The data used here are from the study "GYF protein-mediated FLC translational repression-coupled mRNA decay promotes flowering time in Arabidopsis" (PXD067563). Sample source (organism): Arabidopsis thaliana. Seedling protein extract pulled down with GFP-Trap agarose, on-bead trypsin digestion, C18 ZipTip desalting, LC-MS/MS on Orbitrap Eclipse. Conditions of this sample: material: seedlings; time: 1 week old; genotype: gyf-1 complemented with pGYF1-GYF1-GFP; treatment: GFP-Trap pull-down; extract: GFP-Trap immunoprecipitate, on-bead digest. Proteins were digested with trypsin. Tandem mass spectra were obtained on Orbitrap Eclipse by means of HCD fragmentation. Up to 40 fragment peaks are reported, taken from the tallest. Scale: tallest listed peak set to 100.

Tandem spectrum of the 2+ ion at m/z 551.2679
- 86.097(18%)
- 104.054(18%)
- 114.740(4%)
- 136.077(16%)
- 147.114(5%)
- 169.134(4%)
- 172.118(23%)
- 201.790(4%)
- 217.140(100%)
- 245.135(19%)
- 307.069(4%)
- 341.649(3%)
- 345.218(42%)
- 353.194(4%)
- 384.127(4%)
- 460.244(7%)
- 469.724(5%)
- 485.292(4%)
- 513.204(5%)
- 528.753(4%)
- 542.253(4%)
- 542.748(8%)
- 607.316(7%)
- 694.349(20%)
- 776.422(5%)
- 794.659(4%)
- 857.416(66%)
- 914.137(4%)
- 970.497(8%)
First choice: MIYSFDPTK (confidence 99%)
Modifications: none | Formula: C51H76N10O15S | Calculated monoisotopic mass: 1100.5212 Da | Precursor error: +0.0 ppm | Intensity explained: 79% | Bond coverage: 7 of 8 | Residues whose order the peaks leave open: P7-T8
Assigned peaks: y1 +K (147.114), y3 +PT (345.218), y4 +D (460.244), y5 +F (607.316), y6 +S (694.349), y7 +Y (857.416), y8 +I (970.497), b2 +MI (245.135), a2 (217.140), int YSFD (513.204), immonium L/I (86.097), immonium M (104.054), immonium Y (136.077)